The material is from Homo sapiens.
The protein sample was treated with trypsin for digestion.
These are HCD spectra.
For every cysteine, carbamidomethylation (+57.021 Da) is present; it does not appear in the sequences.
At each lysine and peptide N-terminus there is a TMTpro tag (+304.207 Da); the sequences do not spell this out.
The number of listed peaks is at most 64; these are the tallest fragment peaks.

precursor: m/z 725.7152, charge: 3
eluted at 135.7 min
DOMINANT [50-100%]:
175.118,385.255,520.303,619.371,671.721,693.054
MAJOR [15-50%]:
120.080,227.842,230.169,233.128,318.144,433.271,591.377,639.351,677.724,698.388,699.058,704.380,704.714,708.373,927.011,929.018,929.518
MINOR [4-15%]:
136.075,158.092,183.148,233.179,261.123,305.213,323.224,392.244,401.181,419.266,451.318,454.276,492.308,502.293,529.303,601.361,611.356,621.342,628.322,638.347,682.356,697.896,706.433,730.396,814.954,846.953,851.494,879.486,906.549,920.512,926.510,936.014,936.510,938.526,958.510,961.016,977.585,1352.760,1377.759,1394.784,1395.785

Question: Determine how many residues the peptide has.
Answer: A total of 16 residues.

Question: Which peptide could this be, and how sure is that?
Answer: QSVPYGM[Oxidation]ATVIRS[Phospho]PLR
Probability correct: 98%

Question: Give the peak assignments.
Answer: 136.08 -> imm(Y), 158.09 -> y1-NH3, 175.12 -> y1, 305.21 -> cleaved tag, 318.14 -> int PYG, 385.26 -> y3, 433.27 -> b1, 454.28 -> y4-H3PO4, 492.31 -> a2, 502.29 -> b2-H2O, 520.30 -> b2, 591.38 -> a3, 601.36 -> b3-H2O, 619.37 -> b3, 693.05 -> p-H3PO4 3+, 704.38 -> p-CH4SO 3+, 704.71 -> p-CH4SO 3+ iso1, 846.95 -> b13-H3PO4 2+, 851.49 -> a5, 879.49 -> b5, 920.51 -> y7, 936.51 -> b6

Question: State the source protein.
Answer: Junctophilin-1 (JPH1, Q9HDC5), residues 145 to 160.

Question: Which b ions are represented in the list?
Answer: b1, b2, b3, b5 and b6.

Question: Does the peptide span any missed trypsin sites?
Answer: 1 missed, following R12.

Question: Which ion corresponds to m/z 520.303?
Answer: Peak m/z 520.303 -> b2: the first 2 residues (QS), charge 1+.